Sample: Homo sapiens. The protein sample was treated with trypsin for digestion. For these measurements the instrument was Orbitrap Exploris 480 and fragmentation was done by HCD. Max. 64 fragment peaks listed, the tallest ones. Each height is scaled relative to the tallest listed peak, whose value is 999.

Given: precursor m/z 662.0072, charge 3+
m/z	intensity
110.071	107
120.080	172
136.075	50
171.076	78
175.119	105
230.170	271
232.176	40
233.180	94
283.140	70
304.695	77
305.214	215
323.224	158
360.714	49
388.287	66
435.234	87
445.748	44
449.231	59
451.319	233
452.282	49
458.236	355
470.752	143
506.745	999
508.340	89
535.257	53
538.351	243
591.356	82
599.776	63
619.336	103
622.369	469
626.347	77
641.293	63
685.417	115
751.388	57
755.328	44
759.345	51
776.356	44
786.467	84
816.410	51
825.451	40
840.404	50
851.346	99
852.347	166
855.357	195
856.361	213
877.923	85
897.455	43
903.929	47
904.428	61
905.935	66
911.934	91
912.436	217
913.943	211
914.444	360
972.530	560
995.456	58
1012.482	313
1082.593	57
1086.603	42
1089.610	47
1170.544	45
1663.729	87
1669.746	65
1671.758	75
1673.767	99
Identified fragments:
120.080 → Imm-F
304.695 → b2^2
305.214 → tag ion
449.231 → b4^2
451.319 → y1
452.282 → b1
506.745 → b5^2
535.257 → b6^2
538.351 → y2
591.356 → b2-NH3
599.776 → b7^2
641.293 → b8-H2O^2
685.417 → y3
751.388 → b3-NH3
786.467 → y4
897.455 → b4
972.530 → y6
995.456 → b5-NH3
1012.482 → b5
Suggested sequence: (+304.21)-FRC(+57.02)EDGETFSK(+304.21)
Certainty: very high, 99%
Other contenders: n/a
Formula: C74[13C]14H136N18[15N]4O27S
Bonds covered: 9 of 10
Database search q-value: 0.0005
From protein: CCN family member 1 (CCN1, O00622)
Position in protein: 335-345
Species: Homo sapiens
Neutral mass: 1983.000 Da
Order not shown by the fragments: C3-E4